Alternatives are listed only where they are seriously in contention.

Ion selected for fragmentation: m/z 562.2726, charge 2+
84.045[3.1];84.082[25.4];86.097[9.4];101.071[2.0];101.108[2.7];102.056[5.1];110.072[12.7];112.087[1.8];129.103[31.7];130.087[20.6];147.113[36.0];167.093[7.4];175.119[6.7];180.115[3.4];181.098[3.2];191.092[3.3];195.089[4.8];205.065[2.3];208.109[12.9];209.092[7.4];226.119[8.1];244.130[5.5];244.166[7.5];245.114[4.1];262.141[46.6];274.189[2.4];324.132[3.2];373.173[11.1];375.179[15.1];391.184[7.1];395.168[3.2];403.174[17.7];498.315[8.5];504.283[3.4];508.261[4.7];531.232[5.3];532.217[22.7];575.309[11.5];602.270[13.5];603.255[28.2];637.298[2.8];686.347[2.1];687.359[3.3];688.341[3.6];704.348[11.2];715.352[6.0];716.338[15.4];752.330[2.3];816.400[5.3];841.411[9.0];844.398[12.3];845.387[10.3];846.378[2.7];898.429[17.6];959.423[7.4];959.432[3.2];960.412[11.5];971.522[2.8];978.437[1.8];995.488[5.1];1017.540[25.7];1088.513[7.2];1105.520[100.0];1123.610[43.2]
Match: QPGHEALEDK - secure
Mods: none | Bonds covered: 8 of 9 | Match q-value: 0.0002 | Organism: Streptomyces rimosus | Measured neutral mass: 1122.531 Da | Residues whose order the peaks leave open: A6-L7
Annotation: immonium E-H2O (84.045) | immonium K-NH3 (84.082) | immonium L/I (86.097) | a1+ (101.071) | immonium K (101.108) | immonium E (102.056) | immonium H (110.072) | y1-H2O+ (129.103) | y1-NH3+ (130.087) | y1+ (147.113) | int(GH-CO) (167.093) | int(GH) (195.089) | b2-H2O+ (208.109) | b2-NH3+ (209.092) | b2+ (226.119) | y2-H2O+ (244.130) | y2-NH3+ (245.114) | y2+ (262.141) | int(GHE) (324.132) | y3-H2O+ (373.173) | y3+ (391.184) | int(GHEA) (395.168) | b4-NH3+ (403.174) | b5-H2O+ (531.232) | b5-NH3+ (532.217) | y5+ (575.309) | b6-H2O+ (602.270) | b6-NH3+ (603.255) | y6+ (704.348) | b7-H2O+ (715.352) | b7-NH3+ (716.338) | y7+ (841.411) | b8-H2O+ (844.398) | b8-NH3+ (845.387) | y8+ (898.429) | b9-H2O+ (959.423) | b9-NH3+ (960.412) | y9+ (995.488)

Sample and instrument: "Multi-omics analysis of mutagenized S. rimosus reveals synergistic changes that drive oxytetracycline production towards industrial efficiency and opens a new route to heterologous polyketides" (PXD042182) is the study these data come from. Species: Streptomyces rimosus subsp. rimosus. Experimental condition: material: cells. Proteolysis was carried out with trypsin. The instrument in this experiment was Q Exactive HF. Multiply charged fragments may be listed at their singly charged m/z, since the data were charge-deconvoluted.